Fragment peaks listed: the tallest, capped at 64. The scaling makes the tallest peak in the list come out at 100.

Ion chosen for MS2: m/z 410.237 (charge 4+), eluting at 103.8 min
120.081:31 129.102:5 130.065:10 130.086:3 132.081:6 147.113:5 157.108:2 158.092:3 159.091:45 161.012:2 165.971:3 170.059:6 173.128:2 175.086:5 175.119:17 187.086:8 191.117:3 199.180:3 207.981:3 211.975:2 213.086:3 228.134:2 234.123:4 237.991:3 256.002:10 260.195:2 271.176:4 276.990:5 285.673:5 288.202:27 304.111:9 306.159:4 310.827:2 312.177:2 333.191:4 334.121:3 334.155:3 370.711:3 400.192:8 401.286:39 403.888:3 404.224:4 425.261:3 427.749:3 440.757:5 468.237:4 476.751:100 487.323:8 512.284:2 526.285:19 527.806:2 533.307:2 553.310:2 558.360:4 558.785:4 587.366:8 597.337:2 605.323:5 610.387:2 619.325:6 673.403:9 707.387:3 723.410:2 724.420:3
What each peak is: 157.108 is y1-18, 158.092 is y1-17, 159.091 is Imm-W, 175.119 is y1, 213.086 is int. PD, 271.176 is y2-17, 285.673 is y4-17(2+), 288.202 is y2, 370.711 is b6(2+), 400.192 is b3, 401.286 is y3, 440.757 is y7-18(2+), 468.237 is b8-17(2+), 476.751 is b8(2+), 526.285 is b9(2+), 527.806 is y8(2+), 587.366 is y4, 619.325 is b10(2+), 723.410 is b12-18(2+)
Likeliest peptide: RQDALRPDVWLLR
ID confidence: 0.99
Alternatives: none close
Modifications: none
Backbone bonds with an ion: 8 of 12
Protein match: Spermatogenesis-associated protein 2 (SPATA2, Q9UM82)
Protein's organism: Homo sapiens
Order taken from the database: R1-D3, A4-L5, P7-D8

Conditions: The study covers Homo sapiens and Mus musculus. The peptides result from digestion with trypsin. Source instrument: Q Exactive.